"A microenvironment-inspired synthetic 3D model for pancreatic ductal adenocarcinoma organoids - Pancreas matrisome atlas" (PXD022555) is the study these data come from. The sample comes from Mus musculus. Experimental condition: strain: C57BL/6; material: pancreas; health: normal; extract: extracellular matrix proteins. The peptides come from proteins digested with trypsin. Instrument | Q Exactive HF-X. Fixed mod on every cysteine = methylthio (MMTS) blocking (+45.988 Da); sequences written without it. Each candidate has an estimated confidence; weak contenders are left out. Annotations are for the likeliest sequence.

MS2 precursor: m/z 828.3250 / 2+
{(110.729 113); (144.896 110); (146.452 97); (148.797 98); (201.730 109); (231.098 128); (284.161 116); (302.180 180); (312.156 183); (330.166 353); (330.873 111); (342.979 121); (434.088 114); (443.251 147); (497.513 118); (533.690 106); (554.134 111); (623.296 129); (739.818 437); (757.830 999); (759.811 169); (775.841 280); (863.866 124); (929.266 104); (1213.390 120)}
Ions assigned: 231.098 b(2) | 312.156 b(3)-18 | 330.166 b(3) | 443.251 b(4) | 623.296 y(5) | 1213.390 y(9)
Proposed sequence: [+27.9949]-TTVLYECCPGYMR
Confidence: low, 40%
Neutral mass: 1654.635 Da